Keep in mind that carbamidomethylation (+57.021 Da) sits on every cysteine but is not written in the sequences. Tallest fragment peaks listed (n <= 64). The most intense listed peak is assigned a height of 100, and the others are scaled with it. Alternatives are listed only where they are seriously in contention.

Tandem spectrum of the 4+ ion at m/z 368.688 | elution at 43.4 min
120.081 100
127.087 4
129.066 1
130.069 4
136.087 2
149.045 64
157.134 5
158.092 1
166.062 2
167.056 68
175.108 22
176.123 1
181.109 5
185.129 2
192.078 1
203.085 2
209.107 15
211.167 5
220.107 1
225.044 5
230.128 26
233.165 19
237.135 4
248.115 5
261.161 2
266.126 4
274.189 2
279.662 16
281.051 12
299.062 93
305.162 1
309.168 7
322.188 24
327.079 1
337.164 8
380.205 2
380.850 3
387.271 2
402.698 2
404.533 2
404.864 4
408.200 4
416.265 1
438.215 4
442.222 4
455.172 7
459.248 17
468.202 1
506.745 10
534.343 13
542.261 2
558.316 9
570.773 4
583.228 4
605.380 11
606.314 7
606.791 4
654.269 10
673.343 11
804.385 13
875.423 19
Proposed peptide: FLAGAHAMDVHFR - secure, 99%
Elemental formula: C67H98N20O16S; Source protein: Glucose-6-phosphate isomerase (pgi, Q57F73); Protein's organism: Brucella abortus; Measured neutral mass: 1470.723 Da; Order taken from the database: F12-R13
Interpreted peaks: [(120.081, "Imm-F"), (230.128, "y3^2"), (322.188, "y2"), (233.165, "a2"), (875.423, "y7"), (459.248, "y3"), (279.662, "y4^2"), (804.385, "y6"), (673.343, "y5"), (506.745, "y8^2"), (558.316, "y4"), (337.164, "internal AGAH"), (455.172, "internal HAMD"), (157.134, "internal LA-28"), (266.126, "internal GAH"), (237.135, "internal VH"), (570.773, "y10^2"), (438.215, "y7^2"), (442.222, "y12^3"), (380.850, "y10^3"), (261.161, "b2"), (404.533, "y11^3"), (402.698, "y6^2"), (203.085, "internal AM"), (542.261, "y9^2"), (185.129, "internal LA"), (158.092, "y1-17"), (129.066, "internal AG"), (305.162, "y2-17")]

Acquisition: Material from Brucella abortus was analysed. Sample conditions: strain: 104-M; material: cells. The proteins underwent trypsin digestion. The instrument in this experiment was Q Exactive.